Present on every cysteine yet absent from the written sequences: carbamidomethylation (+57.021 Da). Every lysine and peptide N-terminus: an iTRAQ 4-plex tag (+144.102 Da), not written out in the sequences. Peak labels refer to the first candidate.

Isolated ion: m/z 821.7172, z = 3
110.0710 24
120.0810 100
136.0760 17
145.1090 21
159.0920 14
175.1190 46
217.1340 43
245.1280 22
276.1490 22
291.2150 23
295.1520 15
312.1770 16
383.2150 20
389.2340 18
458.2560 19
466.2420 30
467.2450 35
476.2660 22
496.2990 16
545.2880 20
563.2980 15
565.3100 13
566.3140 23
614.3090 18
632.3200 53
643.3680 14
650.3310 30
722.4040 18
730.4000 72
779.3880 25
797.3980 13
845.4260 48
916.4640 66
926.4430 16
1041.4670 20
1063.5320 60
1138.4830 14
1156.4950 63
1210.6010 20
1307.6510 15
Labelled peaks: 175.1190 (y1 +R) | 312.1770 (y2 +H) | 383.2150 (y3 +A) | 496.2990 (y4 +L) | 643.3680 (y5 +F) | 730.4000 (y6 +S) | 845.4260 (y7 +D) | 916.4640 (y8 +A) | 1063.5320 (y9 +F) | 1210.6010 (y10 +F) | 1307.6510 (y11 +P) | 276.1490 (b1 +M) | 389.2340 (b2 +L) | 476.2660 (b3 +S) | 563.2980 (b4 +S) | 650.3310 (b5 +S) | 797.3980 (b6 +F) | 926.4430 (b7 +E) | 1041.4670 (b8 +D) | 1156.4950 (b9 +D) | 295.1520 (y2-NH3) | 458.2560 (b3-H2O) | 545.2880 (b4-H2O) | 632.3200 (b5-H2O) | 779.3880 (b6-H2O) | 1138.4830 (b9-H2O) | 217.1340 (internal PF-CO) | 245.1280 (internal PF) | 110.0710 (immonium H) | 120.0810 (immonium F) | 145.1090 (whole tag)
Likeliest peptide: MLSSSFEDDPFFADSFLAHR
Confidence in the match: firm
Modified residues: only the fixed ones; Elemental formula: C109[13C]3H159N26[15N]O34S; Calculated monoisotopic mass: 2462.1334 Da; Share of listed intensity explained: 83%; Backbone bonds with an ion: 19 of 19; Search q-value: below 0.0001; Precursor neutral mass: 2462.130 Da; Order not shown by the fragments: none

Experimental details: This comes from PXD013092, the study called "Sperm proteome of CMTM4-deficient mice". The sample analysed here came from Mus musculus. Experimental condition: material: sperm; itraq mix: Cmtm4 knockout and wild type. The sample was digested using trypsin. The spectra were recorded on Q Exactive.